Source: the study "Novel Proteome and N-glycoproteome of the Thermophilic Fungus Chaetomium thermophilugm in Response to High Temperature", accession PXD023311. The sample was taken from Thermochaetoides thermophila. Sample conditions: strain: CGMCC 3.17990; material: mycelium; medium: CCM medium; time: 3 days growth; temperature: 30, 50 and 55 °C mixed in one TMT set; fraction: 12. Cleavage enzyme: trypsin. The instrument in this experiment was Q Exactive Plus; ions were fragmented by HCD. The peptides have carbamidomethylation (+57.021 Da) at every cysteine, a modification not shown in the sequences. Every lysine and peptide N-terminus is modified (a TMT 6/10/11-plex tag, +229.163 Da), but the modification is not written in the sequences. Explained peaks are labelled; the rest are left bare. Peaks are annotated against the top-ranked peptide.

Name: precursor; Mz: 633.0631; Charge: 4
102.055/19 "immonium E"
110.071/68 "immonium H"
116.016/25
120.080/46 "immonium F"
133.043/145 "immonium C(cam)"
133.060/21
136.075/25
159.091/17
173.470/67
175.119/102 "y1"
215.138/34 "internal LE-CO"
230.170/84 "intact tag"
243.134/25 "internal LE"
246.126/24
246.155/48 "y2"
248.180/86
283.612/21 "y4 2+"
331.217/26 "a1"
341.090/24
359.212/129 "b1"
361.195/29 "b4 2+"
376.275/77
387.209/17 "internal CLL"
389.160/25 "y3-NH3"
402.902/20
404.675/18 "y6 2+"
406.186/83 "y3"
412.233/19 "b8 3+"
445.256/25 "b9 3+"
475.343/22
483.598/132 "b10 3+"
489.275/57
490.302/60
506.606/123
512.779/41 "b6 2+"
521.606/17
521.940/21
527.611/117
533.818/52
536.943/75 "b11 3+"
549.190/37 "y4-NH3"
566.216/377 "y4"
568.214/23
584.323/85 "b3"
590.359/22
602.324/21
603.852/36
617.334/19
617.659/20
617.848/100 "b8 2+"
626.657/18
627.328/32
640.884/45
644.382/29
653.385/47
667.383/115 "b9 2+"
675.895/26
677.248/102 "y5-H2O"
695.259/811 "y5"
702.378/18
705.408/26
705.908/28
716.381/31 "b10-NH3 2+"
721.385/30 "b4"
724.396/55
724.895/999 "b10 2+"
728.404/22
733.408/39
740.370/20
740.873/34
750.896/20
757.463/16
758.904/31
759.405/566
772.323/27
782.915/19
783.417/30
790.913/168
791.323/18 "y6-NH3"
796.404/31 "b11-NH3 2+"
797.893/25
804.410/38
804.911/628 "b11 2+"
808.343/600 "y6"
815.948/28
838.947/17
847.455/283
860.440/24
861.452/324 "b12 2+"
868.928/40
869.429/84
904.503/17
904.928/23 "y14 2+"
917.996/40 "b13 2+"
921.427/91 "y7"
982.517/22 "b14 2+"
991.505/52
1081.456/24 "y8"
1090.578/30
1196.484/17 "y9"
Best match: EPQHFRPLVDCLLECCAR
Match confidence: almost certain, 99%
Alternative assignments: none in contention
Modifications: only the fixed ones; Calculated mass: 2528.2289 Da; Mass error: -2.2 ppm; Share of listed intensity explained: 66%; Backbone bonds with an ion: 14 of 17; Source protein: Putative mRNA transport regulator (Mtr10) protein (CTHT_0038270, G0S8J1); Species: Chaetomium thermophilum; Residues whose order the peaks leave open: P2-Q3, F5-R6, P7-L8